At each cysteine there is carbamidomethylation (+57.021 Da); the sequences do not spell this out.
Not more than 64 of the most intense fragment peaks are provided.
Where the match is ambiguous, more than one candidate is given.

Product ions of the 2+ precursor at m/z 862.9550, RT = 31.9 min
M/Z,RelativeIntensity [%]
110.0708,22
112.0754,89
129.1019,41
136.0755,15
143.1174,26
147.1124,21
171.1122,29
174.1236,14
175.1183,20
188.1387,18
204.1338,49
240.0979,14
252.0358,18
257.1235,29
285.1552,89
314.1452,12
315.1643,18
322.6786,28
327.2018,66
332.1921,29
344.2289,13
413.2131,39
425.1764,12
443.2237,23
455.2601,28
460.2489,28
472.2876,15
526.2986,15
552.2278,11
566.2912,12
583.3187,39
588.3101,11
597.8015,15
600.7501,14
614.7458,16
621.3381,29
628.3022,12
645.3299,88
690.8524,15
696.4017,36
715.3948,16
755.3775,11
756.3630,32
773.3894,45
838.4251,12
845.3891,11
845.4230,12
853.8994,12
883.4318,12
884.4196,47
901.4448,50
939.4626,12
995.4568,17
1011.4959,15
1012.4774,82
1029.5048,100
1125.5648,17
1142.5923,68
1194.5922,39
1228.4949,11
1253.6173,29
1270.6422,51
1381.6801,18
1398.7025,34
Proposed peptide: AVK[+27.9949]QQIQQQGQQQGK
How sure: 90%
Modified residues: formylation on K3; Molecular formula: C71H121N25O25; Mass error: -0.6 ppm; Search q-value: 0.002; Precursor neutral mass: 1723.895 Da
Labelled peaks:
y1-H2O: 129.1019
a2: 143.1174
y1: 147.1124
b2: 171.1122
y2: 204.1338
internal-QQ: 257.1235
internal-K[+27.9949]Q: 285.1552
internal-QQG: 314.1452
y3-NH3: 315.1643
b3: 327.2018
y3: 332.1921
internal-K[+27.9949]QQ: 413.2131
y4-NH3: 443.2237
b4: 455.2601
y4: 460.2489
internal-K[+27.9949]QQI: 526.2986
b5-NH3: 566.2912
b5: 583.3187
y5: 588.3101
y6-NH3: 628.3022
y6: 645.3299
b6: 696.4017
y7-NH3: 756.3630
y7: 773.3894
y8-NH3: 884.4196
y8: 901.4448
y9-NH3: 1012.4774
y9: 1029.5048
y10-NH3: 1125.5648
y10: 1142.5923
y11-NH3: 1253.6173
y11: 1270.6422
y12-NH3: 1381.6801
y12: 1398.7025

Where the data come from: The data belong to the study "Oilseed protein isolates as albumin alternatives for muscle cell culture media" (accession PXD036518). The peptides result from digestion with trypsin. Run on Orbitrap Exploris 480, fragmented with HCD.